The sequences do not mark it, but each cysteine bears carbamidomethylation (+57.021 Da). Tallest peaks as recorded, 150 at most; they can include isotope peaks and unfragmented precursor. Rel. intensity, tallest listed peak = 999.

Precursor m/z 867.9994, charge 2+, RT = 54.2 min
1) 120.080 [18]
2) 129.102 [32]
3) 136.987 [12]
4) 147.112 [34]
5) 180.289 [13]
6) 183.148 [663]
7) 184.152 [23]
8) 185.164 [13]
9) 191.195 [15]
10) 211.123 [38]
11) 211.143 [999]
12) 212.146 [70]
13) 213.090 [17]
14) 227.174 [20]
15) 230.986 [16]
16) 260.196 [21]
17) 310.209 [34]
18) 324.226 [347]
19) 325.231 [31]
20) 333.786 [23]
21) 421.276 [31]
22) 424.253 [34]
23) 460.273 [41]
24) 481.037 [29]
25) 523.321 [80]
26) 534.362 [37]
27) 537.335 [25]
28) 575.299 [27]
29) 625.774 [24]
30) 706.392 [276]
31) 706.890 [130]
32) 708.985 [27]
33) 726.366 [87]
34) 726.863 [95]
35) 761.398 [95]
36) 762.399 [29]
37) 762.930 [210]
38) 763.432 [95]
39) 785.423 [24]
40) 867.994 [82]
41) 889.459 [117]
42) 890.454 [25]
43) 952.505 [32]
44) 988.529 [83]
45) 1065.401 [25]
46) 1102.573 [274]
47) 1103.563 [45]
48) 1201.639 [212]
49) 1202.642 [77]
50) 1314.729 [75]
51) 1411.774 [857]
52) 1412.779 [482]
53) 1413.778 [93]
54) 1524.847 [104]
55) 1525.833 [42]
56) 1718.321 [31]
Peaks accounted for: 147.112 (y1 +K); 260.196 (y2 +I); 460.273 (y4 +EA); 575.299 (y5 +D); 761.398 (y7 +SV); 889.459 (y8 +Q); 988.529 (y9 +V); 1102.573 (y10 +N); 1201.639 (y11 +V); 1314.729 (y12 +I); 1411.774 (y13 +P); 706.392 (y13^2); 1524.847 (y14 +L); 762.930 (y14^2); 211.143 (b2 +PI); 324.226 (b3 +L); 421.276 (b4 +P); 534.362 (b5 +I); 129.102 (y1-H2O); 183.148 (a2); 867.994 (precursor^2); 227.174 (internal IL); 310.209 (internal PIV); 424.253 (internal PIVN); 523.321 (internal PIVNV); 184.152 (a2 M+1); 212.146 (b2 M+1); 325.231 (b3 M+1); 706.890 (y13^2 M+1); 762.399 (y7 M+1); 763.432 (y14^2 M+1); 1202.642 (y11 M+1); 1412.779 (y13 M+1); 1413.778 (y13 M+2)
Rank 1: PILPIVNVQSVDEAIK (99%)
Modified residues: none
Formula: C79H135N19O24
Calculated monoisotopic mass: 1733.9927 Da
Precursor error: -4.9 ppm
Bond coverage: 12 of 15
Observed mass: 1733.984 Da

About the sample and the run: Organism of origin: Homo sapiens. Fragmented using HCD.